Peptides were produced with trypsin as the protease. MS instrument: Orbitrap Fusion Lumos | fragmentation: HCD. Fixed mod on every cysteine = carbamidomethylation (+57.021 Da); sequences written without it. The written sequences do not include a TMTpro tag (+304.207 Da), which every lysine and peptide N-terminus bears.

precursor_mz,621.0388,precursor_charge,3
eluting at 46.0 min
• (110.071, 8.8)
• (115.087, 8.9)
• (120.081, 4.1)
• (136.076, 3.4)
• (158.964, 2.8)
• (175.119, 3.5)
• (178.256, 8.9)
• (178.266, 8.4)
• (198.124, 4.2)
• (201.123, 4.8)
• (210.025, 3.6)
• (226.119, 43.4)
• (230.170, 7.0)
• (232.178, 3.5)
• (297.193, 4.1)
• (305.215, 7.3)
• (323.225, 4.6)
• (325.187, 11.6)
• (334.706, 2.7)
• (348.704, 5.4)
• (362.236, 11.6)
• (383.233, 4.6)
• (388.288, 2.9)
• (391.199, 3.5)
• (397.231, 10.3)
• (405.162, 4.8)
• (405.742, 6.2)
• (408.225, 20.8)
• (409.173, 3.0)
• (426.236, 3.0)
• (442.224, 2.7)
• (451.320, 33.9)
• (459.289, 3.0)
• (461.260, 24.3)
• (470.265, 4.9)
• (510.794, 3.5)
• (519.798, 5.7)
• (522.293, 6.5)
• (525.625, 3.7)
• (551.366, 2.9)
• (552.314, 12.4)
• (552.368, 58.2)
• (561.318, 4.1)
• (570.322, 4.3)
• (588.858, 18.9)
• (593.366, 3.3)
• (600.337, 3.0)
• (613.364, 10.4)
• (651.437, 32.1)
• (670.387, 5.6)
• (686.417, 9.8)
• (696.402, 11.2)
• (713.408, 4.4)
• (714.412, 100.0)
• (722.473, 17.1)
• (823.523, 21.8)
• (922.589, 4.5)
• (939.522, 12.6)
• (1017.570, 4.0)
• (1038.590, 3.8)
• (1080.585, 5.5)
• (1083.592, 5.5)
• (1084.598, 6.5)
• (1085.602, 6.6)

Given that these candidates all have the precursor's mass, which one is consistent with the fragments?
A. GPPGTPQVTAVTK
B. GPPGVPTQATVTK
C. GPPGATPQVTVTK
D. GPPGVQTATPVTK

GPPGTPQVTAVTK, choice A.

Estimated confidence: 99%
Fragment matches:
b5: 714.412
y2: 552.368
internal PQ: 226.119
y1: 451.320
y3: 651.437
y5: 823.523
y4: 722.473
b7: 939.522
internal PQV: 325.187
b1: 362.236
b5-H2O: 696.402
b4: 613.364
a5: 686.417
tag ion: 305.215
internal VT: 201.123
y6: 922.589
internal PQ-CO: 198.124
b8: 1038.590
internal TPQV: 426.236
b2: 459.289